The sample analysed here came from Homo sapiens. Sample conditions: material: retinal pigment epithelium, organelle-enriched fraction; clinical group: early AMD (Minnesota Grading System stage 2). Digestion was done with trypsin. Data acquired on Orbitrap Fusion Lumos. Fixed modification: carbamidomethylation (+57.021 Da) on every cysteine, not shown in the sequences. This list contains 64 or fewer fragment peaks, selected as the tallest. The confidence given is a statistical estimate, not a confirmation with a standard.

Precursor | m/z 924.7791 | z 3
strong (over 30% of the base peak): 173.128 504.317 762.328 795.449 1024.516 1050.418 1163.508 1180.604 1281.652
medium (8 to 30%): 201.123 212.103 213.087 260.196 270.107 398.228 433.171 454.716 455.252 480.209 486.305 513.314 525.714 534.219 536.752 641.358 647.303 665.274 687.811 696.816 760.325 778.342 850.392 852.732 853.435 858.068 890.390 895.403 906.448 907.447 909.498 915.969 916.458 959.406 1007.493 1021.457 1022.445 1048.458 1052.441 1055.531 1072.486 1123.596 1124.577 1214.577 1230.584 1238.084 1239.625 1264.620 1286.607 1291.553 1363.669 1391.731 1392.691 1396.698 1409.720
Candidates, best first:
#1 VTPN(+0.98)GYTLDQCIQTGVDNPGHPFIK (confidence 80%)
#2 VTPNGYTLDQ(+0.98)CIQTGVDNPGHPFIK (confidence 5%)
Positional isomers that this scan does not fully resolve.
Taxon: Homo sapiens
Observed mass: 2771.315 Da
Annotation for the first candidate: a2 at 173.128, b2 at 201.123, internal NP at 212.103, internal PN(+0.98) at 213.087, y2 at 260.196, internal PN(+0.98)G at 270.107, y7++ at 398.228, internal PN(+0.98)GY at 433.171, y8++ at 455.252, y4-H2O at 486.305, y4 at 504.317, internal PN(+0.98)GYT at 534.219, internal PN(+0.98)GYTL at 647.303, y7 at 795.449, y23+++ at 858.068, y8 at 909.498, y9-NH3 at 1007.493, y9 at 1024.516, b10-H2O at 1072.486, y10 at 1123.596, y11 at 1180.604, y22++ at 1238.084, y12-NH3 at 1264.620, y12 at 1281.652, y23++ at 1286.607, y13-NH3 at 1392.691, y13 at 1409.720